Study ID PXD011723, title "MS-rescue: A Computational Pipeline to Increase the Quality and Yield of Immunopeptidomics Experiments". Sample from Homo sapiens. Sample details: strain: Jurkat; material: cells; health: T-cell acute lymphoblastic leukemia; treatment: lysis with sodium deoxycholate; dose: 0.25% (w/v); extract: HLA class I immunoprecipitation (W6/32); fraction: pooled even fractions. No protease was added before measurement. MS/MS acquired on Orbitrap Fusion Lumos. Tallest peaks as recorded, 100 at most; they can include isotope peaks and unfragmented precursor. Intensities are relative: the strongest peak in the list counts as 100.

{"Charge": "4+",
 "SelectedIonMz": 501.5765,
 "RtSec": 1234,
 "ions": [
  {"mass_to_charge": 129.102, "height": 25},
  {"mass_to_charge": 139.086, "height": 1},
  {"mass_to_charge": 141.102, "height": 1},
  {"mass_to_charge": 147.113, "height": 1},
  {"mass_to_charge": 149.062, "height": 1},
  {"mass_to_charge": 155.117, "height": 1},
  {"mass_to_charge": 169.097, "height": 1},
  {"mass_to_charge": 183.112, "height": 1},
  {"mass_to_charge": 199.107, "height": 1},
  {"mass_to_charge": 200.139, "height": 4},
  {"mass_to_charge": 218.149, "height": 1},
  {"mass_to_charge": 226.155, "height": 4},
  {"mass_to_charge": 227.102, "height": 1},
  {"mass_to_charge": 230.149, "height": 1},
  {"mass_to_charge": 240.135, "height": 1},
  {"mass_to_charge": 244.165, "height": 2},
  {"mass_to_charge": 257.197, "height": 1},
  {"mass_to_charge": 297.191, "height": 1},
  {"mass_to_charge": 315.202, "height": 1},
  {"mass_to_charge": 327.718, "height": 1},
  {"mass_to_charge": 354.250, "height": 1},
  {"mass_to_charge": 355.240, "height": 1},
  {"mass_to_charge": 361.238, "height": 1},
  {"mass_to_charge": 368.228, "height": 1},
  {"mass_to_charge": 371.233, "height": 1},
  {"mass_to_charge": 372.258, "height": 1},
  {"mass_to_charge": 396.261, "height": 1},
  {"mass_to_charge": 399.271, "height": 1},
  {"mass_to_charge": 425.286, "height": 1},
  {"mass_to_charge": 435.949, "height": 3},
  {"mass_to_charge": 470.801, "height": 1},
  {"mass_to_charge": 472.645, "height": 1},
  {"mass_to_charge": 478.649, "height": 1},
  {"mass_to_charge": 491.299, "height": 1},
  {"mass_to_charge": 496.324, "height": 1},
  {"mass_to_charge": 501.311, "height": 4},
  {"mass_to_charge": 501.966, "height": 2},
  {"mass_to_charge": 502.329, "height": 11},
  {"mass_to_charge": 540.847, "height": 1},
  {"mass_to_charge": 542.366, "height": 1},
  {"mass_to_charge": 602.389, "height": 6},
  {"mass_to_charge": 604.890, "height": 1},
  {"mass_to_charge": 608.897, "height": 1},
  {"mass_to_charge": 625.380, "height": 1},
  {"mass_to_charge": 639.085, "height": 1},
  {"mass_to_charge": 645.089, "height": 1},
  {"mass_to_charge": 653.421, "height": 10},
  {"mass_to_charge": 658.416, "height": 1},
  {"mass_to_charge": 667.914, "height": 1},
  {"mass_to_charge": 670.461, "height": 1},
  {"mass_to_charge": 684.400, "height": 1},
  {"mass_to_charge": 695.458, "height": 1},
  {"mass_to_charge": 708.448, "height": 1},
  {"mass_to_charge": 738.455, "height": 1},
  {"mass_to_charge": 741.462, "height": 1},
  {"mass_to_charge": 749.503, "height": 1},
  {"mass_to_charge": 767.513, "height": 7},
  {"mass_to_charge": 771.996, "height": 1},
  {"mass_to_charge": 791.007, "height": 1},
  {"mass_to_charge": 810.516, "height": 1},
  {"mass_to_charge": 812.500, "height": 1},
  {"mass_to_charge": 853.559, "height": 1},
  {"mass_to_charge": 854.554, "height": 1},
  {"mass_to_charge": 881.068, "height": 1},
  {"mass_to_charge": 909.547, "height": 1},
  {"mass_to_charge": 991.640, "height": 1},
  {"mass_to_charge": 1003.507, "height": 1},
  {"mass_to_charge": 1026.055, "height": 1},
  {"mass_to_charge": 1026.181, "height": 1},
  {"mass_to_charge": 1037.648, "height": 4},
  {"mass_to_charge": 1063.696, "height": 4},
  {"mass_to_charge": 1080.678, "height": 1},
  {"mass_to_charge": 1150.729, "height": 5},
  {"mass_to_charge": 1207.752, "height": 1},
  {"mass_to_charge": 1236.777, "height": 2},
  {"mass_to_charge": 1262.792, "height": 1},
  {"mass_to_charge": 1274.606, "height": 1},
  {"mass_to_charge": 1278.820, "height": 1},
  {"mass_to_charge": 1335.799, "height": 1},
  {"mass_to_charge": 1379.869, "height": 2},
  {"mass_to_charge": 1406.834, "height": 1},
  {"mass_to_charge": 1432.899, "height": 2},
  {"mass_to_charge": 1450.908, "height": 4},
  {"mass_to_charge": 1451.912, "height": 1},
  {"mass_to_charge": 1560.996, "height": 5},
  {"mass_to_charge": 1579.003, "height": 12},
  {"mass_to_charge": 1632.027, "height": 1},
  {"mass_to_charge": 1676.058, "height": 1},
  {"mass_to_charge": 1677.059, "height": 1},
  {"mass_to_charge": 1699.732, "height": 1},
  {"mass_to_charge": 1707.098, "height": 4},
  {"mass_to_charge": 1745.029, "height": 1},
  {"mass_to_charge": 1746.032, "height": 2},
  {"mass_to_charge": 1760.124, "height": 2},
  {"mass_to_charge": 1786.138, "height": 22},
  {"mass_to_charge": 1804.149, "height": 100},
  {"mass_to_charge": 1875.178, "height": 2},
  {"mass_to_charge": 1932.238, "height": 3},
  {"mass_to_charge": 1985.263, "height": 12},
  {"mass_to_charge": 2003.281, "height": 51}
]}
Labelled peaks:
| m/z | ion |
|---|---|
| 147.113 | y1 +K |
| 244.165 | y2 +P |
| 372.258 | y3 +K |
| 542.366 | y5 +AV |
| 670.461 | y6 +K |
| 767.513 | y7 +P |
| 1063.696 | y10 +PAK |
| 355.240 | y10+++ |
| 1150.729 | y11 +S |
| 1278.820 | y12 +K |
| 1379.869 | y13 +T |
| 1450.908 | y14 +A |
| 1579.003 | y15 +K |
| 1707.098 | y16 +K |
| 1804.149 | y17 +P |
| 1932.238 | y18 +K |
| 200.139 | b2 +AK |
| 297.191 | b3 +P |
| 425.286 | b4 +K |
| 853.559 | b8 |
| 470.801 | b9++ +S |
| 1037.648 | b10 +P |
| 1236.777 | b12 +AK |
| 1632.027 | b16 |
| 1760.124 | b17 +K |
| 129.102 | y1-H2O |
| 226.155 | y2-H2O |
| 354.250 | y3-H2O |
| 1432.899 | y14-H2O |
| 1560.996 | y15-H2O |
| 1786.138 | y17-H2O |
| 183.112 | b2-NH3 |
| 658.416 | b13-H2O++ |
| 2003.281 | precursor |
| 141.102 | internal PA-CO |
| 169.097 | internal PA |
| 230.149 | internal TK |
| 257.197 | internal KK |
| 396.261 | internal PKAV |
| 854.554 | b8 isotope |
| 1451.912 | y14 isotope |
Candidate peptides:
#1 AKPKKATKSPAKPKAVKPK | almost certain, 99%
Modified residues: none
Chemical formula: C92H167N27O22
Theoretical neutral mass: 2002.2779 Da
Precursor error: -0.5 ppm
Bond coverage: 16 of 18
Protein match: Histone H1.5 (H1-5, P16401)
Protein positions: 181-199
Residues whose order the peaks leave open: A11-K12, A15-V16